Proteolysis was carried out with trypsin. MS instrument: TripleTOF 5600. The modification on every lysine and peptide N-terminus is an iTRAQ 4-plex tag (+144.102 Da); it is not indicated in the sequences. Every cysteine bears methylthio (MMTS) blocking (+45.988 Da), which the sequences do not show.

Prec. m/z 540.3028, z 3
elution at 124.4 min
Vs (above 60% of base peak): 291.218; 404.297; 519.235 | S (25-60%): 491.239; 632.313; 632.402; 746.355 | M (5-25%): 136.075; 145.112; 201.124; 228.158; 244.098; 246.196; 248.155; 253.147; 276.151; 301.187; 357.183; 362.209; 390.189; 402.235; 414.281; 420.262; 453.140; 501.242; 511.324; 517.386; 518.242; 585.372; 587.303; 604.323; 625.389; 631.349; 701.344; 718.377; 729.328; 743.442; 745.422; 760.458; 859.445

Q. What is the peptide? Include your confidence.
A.
* MNELNIQDILK (confidence 99%)

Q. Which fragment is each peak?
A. b3 at 519.235, y1 at 291.218, y2 at 404.297, b5 at 746.355, b4 at 632.313, y4 at 632.402, a3 at 491.239, b2 at 390.189, y3 at 517.386, b1 at 276.151, y5-NH3 at 743.442, a4 at 604.323, b5-NH3 at 729.328, b6 at 859.445, y5 at 760.458, a1 at 248.155